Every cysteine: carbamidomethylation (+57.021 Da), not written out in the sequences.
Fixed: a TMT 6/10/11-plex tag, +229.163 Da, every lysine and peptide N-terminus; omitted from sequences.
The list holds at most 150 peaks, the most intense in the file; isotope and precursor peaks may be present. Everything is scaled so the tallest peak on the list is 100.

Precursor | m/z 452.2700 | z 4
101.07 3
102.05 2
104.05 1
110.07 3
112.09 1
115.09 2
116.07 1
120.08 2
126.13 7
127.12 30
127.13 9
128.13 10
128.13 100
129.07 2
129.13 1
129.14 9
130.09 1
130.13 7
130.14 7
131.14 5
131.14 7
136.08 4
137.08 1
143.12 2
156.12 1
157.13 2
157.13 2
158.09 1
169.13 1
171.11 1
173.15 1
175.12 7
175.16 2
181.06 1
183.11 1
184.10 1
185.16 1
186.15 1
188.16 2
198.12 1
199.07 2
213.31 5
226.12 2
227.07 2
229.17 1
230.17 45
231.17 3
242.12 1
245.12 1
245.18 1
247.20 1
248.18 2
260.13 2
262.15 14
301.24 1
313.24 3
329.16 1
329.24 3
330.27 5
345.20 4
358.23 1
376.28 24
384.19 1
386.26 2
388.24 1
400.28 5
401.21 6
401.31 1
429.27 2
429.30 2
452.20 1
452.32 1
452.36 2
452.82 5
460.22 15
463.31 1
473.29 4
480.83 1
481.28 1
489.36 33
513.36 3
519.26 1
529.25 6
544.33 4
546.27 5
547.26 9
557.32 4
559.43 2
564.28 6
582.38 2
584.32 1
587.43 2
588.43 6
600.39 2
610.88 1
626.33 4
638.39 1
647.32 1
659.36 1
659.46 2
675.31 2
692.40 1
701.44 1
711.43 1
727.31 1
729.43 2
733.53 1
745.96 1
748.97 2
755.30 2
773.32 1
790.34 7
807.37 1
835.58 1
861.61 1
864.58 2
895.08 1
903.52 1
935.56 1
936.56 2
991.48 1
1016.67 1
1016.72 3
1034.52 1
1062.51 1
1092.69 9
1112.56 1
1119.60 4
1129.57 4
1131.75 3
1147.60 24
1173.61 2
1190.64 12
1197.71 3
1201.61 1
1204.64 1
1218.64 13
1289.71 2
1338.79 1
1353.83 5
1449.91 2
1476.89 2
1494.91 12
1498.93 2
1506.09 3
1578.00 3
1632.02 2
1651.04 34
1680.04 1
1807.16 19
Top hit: DDSQDKAVLK
Confidence in the match: confident
Competing matches: none
Modified residues: only the fixed ones
Formula: C70[13C]12H139N16[15N]3O25
Monoisotopic mass: 1805.0503 Da
Intensity explained: 59%
Bonds covered: 9 of 9
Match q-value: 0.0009
Measured neutral mass: 1805.051 Da
Order taken from the database: none
Matched peaks: immonium Q = 101.07 | reporter = 126.13 | reporter = 127.12 | reporter = 127.13 | reporter = 128.13 | reporter = 128.13 | reporter = 129.13 | reporter = 129.14 | reporter = 130.13 | reporter = 130.14 | reporter = 131.14 | reporter = 131.14 | tag ion = 230.17 | tag ion 13C = 231.17 | y2^2 = 245.18 | b1 = 345.20 | y1 = 376.28 | b2 = 460.22 | y2 = 489.36 | a3 = 519.26 | b3-H2O = 529.25 | int(DKA) = 544.33 | b3 = 547.26 | y3 = 588.43 | a4 = 647.32 | b8^2 = 659.36 | y4 = 659.46 | b4 = 675.31 | b5-NH3 = 773.32 | b5 = 790.34 | y5 = 1016.72 | a6 = 1119.60 | y6 = 1131.75 | b6 = 1147.60 | a7 = 1190.64 | b7-NH3 = 1201.61 | b7 = 1218.64

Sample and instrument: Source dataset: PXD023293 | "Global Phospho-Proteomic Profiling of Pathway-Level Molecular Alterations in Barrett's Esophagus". Organism: Homo sapiens. Sample details: material: esophageal biopsy; multiplexed: Barrett's esophagus, paired adjacent normal and non-Barrett's control biopsies. Proteolysis was carried out with trypsin. Spectra from Q Exactive HF-X. These are deconvoluted peaks, so an ion of higher charge, the precursor included, can appear at its 1+ m/z.